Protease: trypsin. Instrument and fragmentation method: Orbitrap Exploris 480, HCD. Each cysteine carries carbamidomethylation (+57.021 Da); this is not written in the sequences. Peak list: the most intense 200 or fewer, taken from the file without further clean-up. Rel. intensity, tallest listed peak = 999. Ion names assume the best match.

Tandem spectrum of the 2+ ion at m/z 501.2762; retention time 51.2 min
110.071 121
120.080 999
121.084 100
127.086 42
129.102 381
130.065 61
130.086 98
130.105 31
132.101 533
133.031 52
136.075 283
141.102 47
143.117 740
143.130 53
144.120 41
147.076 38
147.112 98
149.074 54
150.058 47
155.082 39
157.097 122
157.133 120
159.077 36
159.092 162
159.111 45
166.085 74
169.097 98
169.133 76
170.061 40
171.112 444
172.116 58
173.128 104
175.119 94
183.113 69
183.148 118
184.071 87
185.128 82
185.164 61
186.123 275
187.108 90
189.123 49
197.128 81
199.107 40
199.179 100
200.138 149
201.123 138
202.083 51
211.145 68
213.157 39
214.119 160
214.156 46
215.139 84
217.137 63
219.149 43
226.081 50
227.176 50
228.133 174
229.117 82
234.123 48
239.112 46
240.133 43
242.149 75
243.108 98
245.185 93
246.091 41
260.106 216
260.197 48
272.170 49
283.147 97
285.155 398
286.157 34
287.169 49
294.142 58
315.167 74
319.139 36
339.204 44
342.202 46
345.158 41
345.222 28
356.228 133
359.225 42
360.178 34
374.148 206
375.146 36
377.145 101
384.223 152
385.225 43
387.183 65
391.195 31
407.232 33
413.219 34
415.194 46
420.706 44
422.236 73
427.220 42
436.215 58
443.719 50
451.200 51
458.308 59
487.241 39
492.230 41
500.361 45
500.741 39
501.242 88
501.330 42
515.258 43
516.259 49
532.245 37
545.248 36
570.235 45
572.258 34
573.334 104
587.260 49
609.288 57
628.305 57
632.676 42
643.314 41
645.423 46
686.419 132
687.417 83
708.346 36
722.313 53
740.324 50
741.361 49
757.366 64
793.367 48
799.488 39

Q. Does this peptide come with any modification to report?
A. The answer is no.

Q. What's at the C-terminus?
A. Leucine or isoleucine (L/I).

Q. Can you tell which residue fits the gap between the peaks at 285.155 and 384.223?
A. The match is valine (V): gap 99.068, residue mass 99.068.

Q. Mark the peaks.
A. 132.101 [y1] | 143.117 [a2] | 144.120 [a2 13C] | 171.112 [b2] | 172.116 [b2 13C] | 227.176 [y2-H2O] | 245.185 [y2] | 285.155 [b3] | 286.157 [b3 13C] | 342.202 [y3-NH3] | 345.158 [NVM internal] | 356.228 [a4] | 359.225 [y3] | 374.148 [MQN internal] | 384.223 [b4] | 385.225 [b4 13C] | 515.258 [b5] | 643.314 [b6] | 757.366 [b7]

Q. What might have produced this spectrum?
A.
* GLNVMQNLL, 99%

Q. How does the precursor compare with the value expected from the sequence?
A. By calculation the m/z is 501.2761, which means an error of +0.3 ppm.

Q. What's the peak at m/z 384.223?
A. mz=384.223; ion=b4; description=the first 4 residues (GLNV), charge 1+